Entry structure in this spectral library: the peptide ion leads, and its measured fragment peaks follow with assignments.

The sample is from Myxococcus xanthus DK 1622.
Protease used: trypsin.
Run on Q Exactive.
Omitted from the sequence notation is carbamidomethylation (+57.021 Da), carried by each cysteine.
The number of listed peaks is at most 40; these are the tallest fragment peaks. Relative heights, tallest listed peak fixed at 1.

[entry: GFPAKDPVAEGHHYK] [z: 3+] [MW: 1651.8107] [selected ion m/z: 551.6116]
115.087 | 0.102
120.081 | 0.728 [immonium F]
129.102 | 0.887 [y1-H2O+]
130.086 | 0.128 [y1-NH3+]
141.102 | 0.292
147.113 | 0.257 [y1+]
169.097 | 0.252
175.119 | 0.538
177.102 | 0.916 [a2+]
205.098 | 0.106 [b2+]
218.150 | 0.203
226.118 | 0.168
227.103 | 0.099
244.129 | 0.113
254.124 | 0.130
271.151 | 0.112
274.187 | 1.000
290.676 | 0.189
297.191 | 0.116 [int. PAK]
310.177 | 0.122 [y2+]
316.133 | 0.201
374.214 | 0.262
412.221 | 0.229 [int. PAKD]
429.219 | 0.120
447.236 | 0.106 [y3+]
519.776 | 0.232
543.278 | 0.151
641.317 | 0.213 [y5+]
659.345 | 0.217
674.341 | 0.138
729.365 | 0.254
733.357 | 0.190
770.359 | 0.155 [y6+]
788.392 | 0.111
829.368 | 0.164
832.432 | 0.100
841.392 | 0.228 [y7+]
859.425 | 0.256
974.456 | 0.329
1037.516 | 0.301 [y9+]
$$$$
P(correct): 99%

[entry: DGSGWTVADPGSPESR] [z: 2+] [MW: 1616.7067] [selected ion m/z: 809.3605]
129.102 | 0.024
130.065 | 0.031
159.092 | 0.118 [immonium W]
175.119 | 0.057 [y1+]
201.123 | 0.019 [int. TV]
242.078 | 0.024 [b3-H2O+]
244.108 | 0.032 [int. GW]
256.154 | 0.032
262.151 | 0.068 [y2+]
299.097 | 0.056 [b4-H2O+]
303.178 | 0.024
317.109 | 0.027 [b4+]
344.120 | 0.030
388.161 | 0.021 [int. GSGW]
401.145 | 0.035
457.180 | 0.057
471.219 | 0.019 [y4-NH3+]
475.193 | 0.079 [a5+]
479.255 | 0.024
485.178 | 0.033 [b5-H2O+]
488.247 | 0.107 [y4+]
499.218 | 0.019
503.188 | 0.055 [b5+]
528.241 | 0.023
535.797 | 0.035
568.216 | 0.024
576.244 | 0.024 [a6+]
586.226 | 0.056 [b6-H2O+]
604.237 | 0.037 [b6+]
632.302 | 0.026 [y6+]
667.284 | 0.024
671.875 | 0.033
672.376 | 0.103
685.295 | 0.040 [b7-H2O+]
712.332 | 0.018 [y7-NH3+]
729.352 | 1.000 [y7+]
844.379 | 0.107 [y8+]
915.416 | 0.227 [y9+]
1014.484 | 0.130 [y10+]
1115.532 | 0.216 [y11+]
$$$$
P(correct): 99%

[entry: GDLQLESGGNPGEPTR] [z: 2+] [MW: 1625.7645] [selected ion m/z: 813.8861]
129.102 | 0.129
138.055 | 0.443
175.119 | 0.119 [y1+]
197.128 | 0.059
202.053 | 0.191
219.080 | 0.341
230.114 | 0.123
242.150 | 0.417 [int. LQ]
248.160 | 0.159
283.139 | 0.109
286.140 | 0.392 [b3+]
303.166 | 0.062
319.198 | 0.107
347.138 | 0.130
373.219 | 0.754 [y3+]
397.174 | 0.119 [b4-NH3+]
414.197 | 0.236 [b4+]
430.175 | 0.231
448.186 | 0.122
526.217 | 0.059
527.282 | 0.153 [b5+]
543.259 | 0.067
570.325 | 0.115
588.336 | 0.776
656.336 | 0.744
659.370 | 0.259
662.313 | 0.063 [y13-H2O++]
822.434 | 0.165
823.444 | 0.209
827.397 | 0.206 [y8+]
884.422 | 0.508 [y9+]
951.492 | 0.063
971.453 | 1.000
1064.537 | 0.221
1065.535 | 0.382
1082.492 | 0.066 [y11-H2O+]
1100.496 | 0.866 [y11+]
1178.615 | 0.121
1213.582 | 0.677 [y12+]
1279.664 | 0.140
$$$$
P(correct): 99%

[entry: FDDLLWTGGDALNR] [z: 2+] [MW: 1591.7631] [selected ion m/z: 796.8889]
110.072 | 0.098
120.081 | 0.652 [immonium F]
129.102 | 0.130
136.076 | 0.038
147.113 | 0.050
159.092 | 0.114 [immonium W]
175.119 | 0.192 [y1+]
189.087 | 0.040
201.123 | 0.131 [int. DL-CO]
227.493 | 0.039
229.118 | 0.102 [int. DL]
233.165 | 0.165
235.108 | 0.099 [a2+]
256.155 | 0.091
261.124 | 0.084
261.159 | 0.092
263.103 | 0.106 [b2+]
272.135 | 0.040 [y2-NH3+]
284.185 | 0.037
289.160 | 0.038 [y2+]
344.145 | 0.201 [int. DDL]
378.130 | 0.822 [b3+]
446.194 | 0.049
457.228 | 0.085 [int. DDLL]
463.220 | 0.178 [a4+]
473.284 | 0.273 [y4+]
491.214 | 0.212 [b4+]
576.302 | 0.095 [a5+]
604.297 | 0.045 [b5+]
645.335 | 0.048 [y6+]
670.366 | 0.106
702.354 | 0.401 [y7+]
718.883 | 0.180
719.397 | 0.050
803.400 | 0.681 [y8+]
989.479 | 1.000 [y9+]
1102.566 | 0.292 [y10+]
1132.587 | 0.087
1199.662 | 0.044
1242.667 | 0.037
$$$$
P(correct): 99%

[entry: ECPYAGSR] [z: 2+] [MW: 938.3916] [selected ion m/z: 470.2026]
66.756 | 0.154
66.760 | 0.126
70.066 | 0.787 [immonium P]
72.082 | 0.223
84.045 | 0.367 [immonium E-H2O]
84.081 | 0.322
86.097 | 0.193
88.040 | 0.049
101.071 | 0.292 [int. AG-CO]
102.055 | 0.301 [a1+]
104.053 | 0.104
110.072 | 0.271
115.087 | 0.050
120.081 | 0.079
129.066 | 0.834 [int. AG]
129.102 | 0.312
136.076 | 0.129 [immonium Y]
143.082 | 0.097
147.076 | 0.352
147.113 | 0.048
166.061 | 0.047
173.092 | 0.109
175.119 | 0.208 [y1+]
197.128 | 0.265
233.128 | 0.192 [int. PY-CO]
234.126 | 0.095
244.076 | 0.182
261.124 | 0.089 [int. PY]
262.085 | 0.100 [a2+]
272.070 | 0.122 [b2-H2O+]
290.080 | 0.200 [b2+]
319.173 | 0.115 [y3+]
325.666 | 0.374 [y6++]
340.655 | 0.047
349.167 | 0.113
390.209 | 0.317 [y4+]
458.237 | 0.080
553.273 | 0.231 [y5+]
587.278 | 0.134
650.326 | 1.000 [y6+]
$$$$
P(correct): 99%